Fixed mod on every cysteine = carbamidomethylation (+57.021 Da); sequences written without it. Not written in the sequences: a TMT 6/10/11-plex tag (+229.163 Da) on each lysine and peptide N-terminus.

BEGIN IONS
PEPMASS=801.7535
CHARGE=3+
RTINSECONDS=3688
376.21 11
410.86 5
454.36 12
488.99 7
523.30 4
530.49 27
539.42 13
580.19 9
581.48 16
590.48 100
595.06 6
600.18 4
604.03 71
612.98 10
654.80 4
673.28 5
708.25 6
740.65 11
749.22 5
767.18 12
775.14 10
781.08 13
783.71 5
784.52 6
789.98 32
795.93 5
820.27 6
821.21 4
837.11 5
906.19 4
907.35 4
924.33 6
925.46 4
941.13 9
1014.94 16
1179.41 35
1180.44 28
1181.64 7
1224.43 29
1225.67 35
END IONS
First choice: TAVTAFSSTEPGTSEQGFK 99%
PTMs: only the fixed ones | Molecular formula: C100[13C]8H169N23[15N]2O36 | Monoisotopic mass: 2402.2371 Da | Mass error: +0.6 ppm | Intensity explained: 62% | Protein match: Protein PRRC2B (Prrc2b, Q7TPM1) | Residues: 963-981 | Measured neutral mass: 2402.239 Da
Peak annotations: 376.21 -> y1, 523.30 -> y2, 580.19 -> y3, 708.25 -> y4, 924.33 -> y6, 1179.41 -> y9, 590.48 -> y9^2+, 654.80 -> y10^2+, 749.22 -> y12^2+, 673.28 -> b5, 1224.43 -> b10, 612.98 -> b10^2+, 941.13 -> b17^2+, 1014.94 -> b18^2+, 539.42 -> b9-18^2+, 604.03 -> b10-18^2+, 740.65 -> b13^2+ or y12-17^2+, 925.46 -> y6 13C, 1180.44 -> y9 13C

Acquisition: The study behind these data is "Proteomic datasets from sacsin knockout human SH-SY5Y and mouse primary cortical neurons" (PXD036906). In terms of species, the sample is from Mus musculus. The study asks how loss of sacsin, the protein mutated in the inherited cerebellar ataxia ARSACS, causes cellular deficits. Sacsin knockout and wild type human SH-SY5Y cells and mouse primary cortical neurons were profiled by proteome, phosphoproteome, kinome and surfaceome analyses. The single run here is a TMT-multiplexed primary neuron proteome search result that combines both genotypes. Digested with trypsin. Fragmentation | CID. Fragments were measured at unit resolution, so match them within 0.5 m/z.